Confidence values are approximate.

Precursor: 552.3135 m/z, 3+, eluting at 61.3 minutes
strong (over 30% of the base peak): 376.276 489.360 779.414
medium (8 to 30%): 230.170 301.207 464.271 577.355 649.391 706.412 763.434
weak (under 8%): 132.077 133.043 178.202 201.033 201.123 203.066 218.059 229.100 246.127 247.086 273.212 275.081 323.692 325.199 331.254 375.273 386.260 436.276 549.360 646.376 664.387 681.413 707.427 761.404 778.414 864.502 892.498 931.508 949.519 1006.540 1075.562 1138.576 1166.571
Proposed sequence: (tmt)-AYLSDLGGC(cam)IK(tmt), probability 99%
Modifications: a TMT 6/10/11-plex tag on the N-terminus, carbamidomethylation on C9 and a TMT 6/10/11-plex tag on K11
Molecular formula: C68[13C]8H125N15[15N]2O21S
Monoisotopic mass: 1653.9166 Da
Precursor error: +1.3 ppm
Share of listed intensity explained: 93%
Protein: Aldehyde dehydrogenase 1A1 (Aldh1a1, P24549)
Residues: 118-128
Protein's organism: Mus musculus
Peaks accounted for:
376.276  y1
489.360  y2
649.391  y3
325.199  y3^2
706.412  y4
763.434  y5
301.207  b1
464.271  b2
577.355  b3
664.387  b4
779.414  b5
892.498  b6
949.519  b7
1006.540  b8
1166.571  b9
646.376  b4-H2O
761.404  b5-H2O
931.508  b7-H2O
273.212  a1
436.276  a2
549.360  a3
864.502  a6
1138.576  a9
201.123  internal-LS
203.066  internal-SD
218.059  internal-GC(cam)
275.081  internal-GGC(cam)
133.043  immonium C(cam)
230.170  intact tag

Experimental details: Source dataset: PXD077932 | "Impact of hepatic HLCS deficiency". The sample was prepared from Mus musculus. Recorded for this sample: run type: fraction series; material: liver; genotype: Hlcs floxed; time: 24 h fasted; tmt mix: eGFP-injected control and iCre-injected Hlcs liver knockout; fraction: 10. Cleaved with trypsin. Note that the data were acquired on Orbitrap Fusion Lumos with HCD fragmentation.